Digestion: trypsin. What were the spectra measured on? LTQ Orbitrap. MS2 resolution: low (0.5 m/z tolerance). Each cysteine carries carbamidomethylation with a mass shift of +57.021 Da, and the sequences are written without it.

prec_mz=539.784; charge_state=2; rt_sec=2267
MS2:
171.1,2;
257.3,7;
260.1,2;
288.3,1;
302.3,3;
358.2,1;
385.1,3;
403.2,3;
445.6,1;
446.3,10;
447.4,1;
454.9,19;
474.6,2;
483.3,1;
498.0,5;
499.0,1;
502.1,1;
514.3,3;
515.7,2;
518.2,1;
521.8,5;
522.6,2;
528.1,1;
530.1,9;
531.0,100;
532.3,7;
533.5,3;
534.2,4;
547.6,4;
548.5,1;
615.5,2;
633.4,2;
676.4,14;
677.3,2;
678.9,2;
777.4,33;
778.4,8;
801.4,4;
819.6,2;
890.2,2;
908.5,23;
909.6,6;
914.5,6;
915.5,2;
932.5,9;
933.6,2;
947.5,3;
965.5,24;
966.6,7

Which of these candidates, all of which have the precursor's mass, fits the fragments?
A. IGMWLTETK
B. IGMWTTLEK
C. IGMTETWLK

Option C.

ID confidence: high, 99%
Identified fragments: 260.1 (y2+); 302.3 (b3+); 385.1 (b4-H2O+); 403.2 (b4+); 446.3 (y3+); 447.4 (y3+ isotope); 454.9 (y7++); 514.3 (b5-H2O+); 531.0 (precursor-H2O++); 532.3 (b5+); 615.5 (b6-H2O+); 676.4 (y5+); 677.3 (y5+ isotope); 777.4 (y6+); 778.4 (y6+ isotope); 801.4 (b7-H2O+); 908.5 (y7+); 909.6 (y7+ isotope); 914.5 (b8-H2O+); 915.5 (b8-H2O+ isotope); 932.5 (b8+); 933.6 (b8+ isotope); 947.5 (y8-H2O+); 965.5 (y8+); 966.6 (y8+ isotope)